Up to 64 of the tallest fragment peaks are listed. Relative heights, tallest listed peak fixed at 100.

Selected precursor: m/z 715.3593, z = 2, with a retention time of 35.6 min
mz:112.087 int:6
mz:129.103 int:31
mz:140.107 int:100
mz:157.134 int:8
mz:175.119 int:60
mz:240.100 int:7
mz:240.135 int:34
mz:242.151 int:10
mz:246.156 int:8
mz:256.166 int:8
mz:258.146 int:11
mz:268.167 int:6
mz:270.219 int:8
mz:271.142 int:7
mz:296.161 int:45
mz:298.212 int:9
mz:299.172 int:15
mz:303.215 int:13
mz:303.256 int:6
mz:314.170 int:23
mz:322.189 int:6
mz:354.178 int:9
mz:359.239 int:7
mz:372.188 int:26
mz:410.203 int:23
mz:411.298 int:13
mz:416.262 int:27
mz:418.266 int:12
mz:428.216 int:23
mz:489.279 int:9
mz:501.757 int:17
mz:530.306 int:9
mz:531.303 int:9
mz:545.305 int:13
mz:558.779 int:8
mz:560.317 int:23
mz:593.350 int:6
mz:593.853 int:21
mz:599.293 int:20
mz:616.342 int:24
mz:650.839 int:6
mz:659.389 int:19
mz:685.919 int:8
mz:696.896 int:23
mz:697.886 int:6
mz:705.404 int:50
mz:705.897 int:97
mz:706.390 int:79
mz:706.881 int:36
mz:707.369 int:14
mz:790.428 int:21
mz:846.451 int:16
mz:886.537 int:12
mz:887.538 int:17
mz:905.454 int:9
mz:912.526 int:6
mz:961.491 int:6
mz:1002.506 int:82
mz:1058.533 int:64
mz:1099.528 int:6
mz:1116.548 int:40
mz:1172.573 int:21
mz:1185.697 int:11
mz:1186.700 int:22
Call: EK[Propionyl]NPDMVAGEKR 0.90
Modified residues: propionylation on K2
Calculated monoisotopic mass: 1428.7031 Da
Explained intensity: 31%
Cleavages seen: 10 of 11
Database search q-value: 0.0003
Precursor neutral mass: 1428.704 Da
Stretches of unproven order: G9-E10
Ion assignments: 112.087 [immonium R-NH3]; 175.119 [y1]; 296.161 [b2-H2O]; 303.215 [y2]; 314.170 [b2]; 410.203 [b3-H2O]; 428.216 [b3]; 489.279 [y4]; 501.757 [y9^2]; 558.779 [y10^2]; 560.317 [y5]; 650.839 [y11^2]; 659.389 [y6]; 790.428 [y7]; 905.454 [y8]; 1002.506 [y9]; 1099.528 [y10-NH3]; 1116.548 [y10]

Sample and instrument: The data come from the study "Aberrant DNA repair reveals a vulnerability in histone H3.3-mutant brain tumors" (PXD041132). The origin of the sample is Homo sapiens. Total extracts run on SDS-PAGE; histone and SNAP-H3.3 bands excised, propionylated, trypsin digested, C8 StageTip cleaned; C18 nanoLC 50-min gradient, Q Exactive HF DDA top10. Sample details: strain: U2OS; material: cells (histone gel bands from total extract). Proteolysis was carried out with trypsin. How were the spectra acquired? On Q Exactive HF, using HCD.